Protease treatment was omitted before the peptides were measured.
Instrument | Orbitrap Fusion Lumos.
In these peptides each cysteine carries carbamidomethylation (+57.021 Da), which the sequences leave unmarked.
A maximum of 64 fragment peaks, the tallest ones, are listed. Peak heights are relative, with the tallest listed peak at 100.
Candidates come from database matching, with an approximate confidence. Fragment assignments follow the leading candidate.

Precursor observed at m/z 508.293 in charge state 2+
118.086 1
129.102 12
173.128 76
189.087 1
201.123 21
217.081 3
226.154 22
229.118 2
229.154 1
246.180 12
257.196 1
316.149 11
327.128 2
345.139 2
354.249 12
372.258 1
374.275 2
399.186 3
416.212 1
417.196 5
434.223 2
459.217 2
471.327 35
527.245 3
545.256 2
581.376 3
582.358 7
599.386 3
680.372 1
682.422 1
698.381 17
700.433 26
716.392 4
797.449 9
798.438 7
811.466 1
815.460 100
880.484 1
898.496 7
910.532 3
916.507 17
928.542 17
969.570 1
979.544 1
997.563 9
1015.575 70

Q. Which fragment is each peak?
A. y1+ = 118.086, y2+ = 246.180, y3+ = 374.275, y4+ = 471.327, y5+ = 599.386, y6+ = 700.433, y7+ = 815.460, y8+ = 928.542, b2+ = 201.123, b3+ = 316.149, b4+ = 417.196, b5+ = 545.256, b8+ = 898.496, y2-NH3+ = 229.154, y5-NH3+ = 582.358, y6-H2O+ = 682.422, y7-H2O+ = 797.449, y7-NH3+ = 798.438, y8-H2O+ = 910.532, b4-H2O+ = 399.186, b5-H2O+ = 527.245, b8-H2O+ = 880.484, a2+ = 173.128, precursor+ = 1015.575, int(DT-CO) = 189.087, int(DT) = 217.081, int(PK) = 226.154, int(LD) = 229.118, int(KK) = 257.196, int(DTQ-H2O) = 327.128, int(DTQ) = 345.139, int(PKK) = 354.249

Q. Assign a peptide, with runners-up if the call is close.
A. SLDTQPKKV, 99%

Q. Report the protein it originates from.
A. Transcription factor E2-alpha (TCF3, P15923, Homo sapiens), residues 165 to 173.